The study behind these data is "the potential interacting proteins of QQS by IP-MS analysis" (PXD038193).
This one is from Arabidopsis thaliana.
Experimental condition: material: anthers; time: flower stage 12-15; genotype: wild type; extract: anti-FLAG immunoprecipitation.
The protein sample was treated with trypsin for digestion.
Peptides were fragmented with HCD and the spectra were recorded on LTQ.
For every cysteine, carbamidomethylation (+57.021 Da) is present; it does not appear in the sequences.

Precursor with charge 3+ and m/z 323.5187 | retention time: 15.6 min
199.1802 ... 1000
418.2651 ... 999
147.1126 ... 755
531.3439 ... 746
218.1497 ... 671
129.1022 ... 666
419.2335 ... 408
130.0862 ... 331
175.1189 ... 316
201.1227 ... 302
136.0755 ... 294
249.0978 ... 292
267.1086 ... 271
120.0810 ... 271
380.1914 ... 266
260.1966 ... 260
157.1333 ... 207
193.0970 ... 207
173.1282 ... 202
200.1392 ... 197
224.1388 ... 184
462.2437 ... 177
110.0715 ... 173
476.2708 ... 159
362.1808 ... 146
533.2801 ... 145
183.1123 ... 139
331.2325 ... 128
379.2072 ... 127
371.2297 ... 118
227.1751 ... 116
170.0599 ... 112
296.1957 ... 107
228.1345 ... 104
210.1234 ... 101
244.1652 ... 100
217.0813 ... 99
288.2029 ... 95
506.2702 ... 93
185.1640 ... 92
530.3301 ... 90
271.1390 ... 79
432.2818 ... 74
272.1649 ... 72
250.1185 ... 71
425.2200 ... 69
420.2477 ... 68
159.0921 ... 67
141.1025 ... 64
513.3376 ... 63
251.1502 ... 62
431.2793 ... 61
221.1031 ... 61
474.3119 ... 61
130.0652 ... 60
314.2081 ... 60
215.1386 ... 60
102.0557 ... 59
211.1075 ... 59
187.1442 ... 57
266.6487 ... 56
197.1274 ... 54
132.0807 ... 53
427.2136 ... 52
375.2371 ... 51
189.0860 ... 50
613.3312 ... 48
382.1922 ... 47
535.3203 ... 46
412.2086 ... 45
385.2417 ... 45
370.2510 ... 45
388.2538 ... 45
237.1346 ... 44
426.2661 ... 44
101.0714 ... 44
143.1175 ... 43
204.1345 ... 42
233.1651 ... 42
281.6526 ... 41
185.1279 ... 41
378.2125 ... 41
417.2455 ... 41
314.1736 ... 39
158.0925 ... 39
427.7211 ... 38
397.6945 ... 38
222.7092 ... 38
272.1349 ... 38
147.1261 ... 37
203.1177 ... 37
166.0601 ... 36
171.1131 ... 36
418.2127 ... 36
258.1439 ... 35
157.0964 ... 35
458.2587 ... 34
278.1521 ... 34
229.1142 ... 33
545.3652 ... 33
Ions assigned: 102.0557: a1+; 110.0715: immonium H; 129.1022: y1-H2O+; 130.0862: y1-NH3+; 147.1126: y1+; 249.0978: b2-H2O+; 260.1966: y2+; 267.1086: b2+; 281.6526: b5-H2O++; 296.1957: internal IIS-H2O; 314.2081: internal IIS; 362.1808: b3-H2O+; 371.2297: y3-H2O+; 380.1914: b3+; 420.2477: y7++; 458.2587: y4-H2O+; 476.2708: y4+
Plausible peptides:
1) EHIISELK (prob. 99%)
Mods: none; Chemical formula: C43H73N11O14; Calculated mass: 967.5338 Da; Precursor error: +0.4 ppm; Explained intensity: 27%; Measured neutral mass: 967.534 Da